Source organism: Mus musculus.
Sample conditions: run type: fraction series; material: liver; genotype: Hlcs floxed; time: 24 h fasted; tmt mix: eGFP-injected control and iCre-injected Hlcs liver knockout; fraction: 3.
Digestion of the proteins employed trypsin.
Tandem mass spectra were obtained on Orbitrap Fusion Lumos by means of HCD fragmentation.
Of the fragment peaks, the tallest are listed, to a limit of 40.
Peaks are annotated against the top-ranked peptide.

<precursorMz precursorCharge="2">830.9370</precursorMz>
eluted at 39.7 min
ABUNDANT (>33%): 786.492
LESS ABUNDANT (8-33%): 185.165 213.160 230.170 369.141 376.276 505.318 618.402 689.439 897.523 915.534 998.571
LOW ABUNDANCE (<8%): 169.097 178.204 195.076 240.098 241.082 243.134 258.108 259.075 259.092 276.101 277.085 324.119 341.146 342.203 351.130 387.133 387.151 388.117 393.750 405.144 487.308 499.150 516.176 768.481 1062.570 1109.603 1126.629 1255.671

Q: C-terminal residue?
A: Lysine [K].

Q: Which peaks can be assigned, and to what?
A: y5 786.49 | y1 376.28 | y2 505.32 | y3 618.40 | a2 185.17 | y7-CH4SO 998.57 | y6 915.53 | y4 689.44 | intact tag 230.17 | b2 213.16 | y6-H2O 897.52 | int. EEQ-H2O 369.14 | int. EQM(+15.99)-H2O 387.13 | int. M(+15.99)E-H2O 259.08 | int. EE-H2O 241.08 | int. M(+15.99)E 277.09 | b3 342.20 | int. EQ 258.11 | y7 1062.57 | int. EE 259.09 | int. EQ-H2O 240.10 | int. EEQ 387.15 | int. EQM(+15.99) 405.14 | y5-H2O 768.48 | y8-CH4SO 1126.63 | int. IE 243.13 | y2-H2O 487.31 | y9-CH4SO 1255.67 | int. QM(+15.99) 276.10 | int. PA 169.10

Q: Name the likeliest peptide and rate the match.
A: VIEEQM(+15.99)EPALEK(+229.16)
P(correct): 99%
Alternative assignments: none in contention

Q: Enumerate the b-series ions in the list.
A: b2 and b3.

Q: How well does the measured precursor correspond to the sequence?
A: We calculate m/z 830.9369, so the error is +0.1 ppm.

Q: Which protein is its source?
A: Leucine-rich PPR motif-containing protein, mitochondrial (Lrpprc, Q6PB66), residues 1223 to 1234.

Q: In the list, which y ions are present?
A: y1, y2, y3, y4, y5, y6 and y7.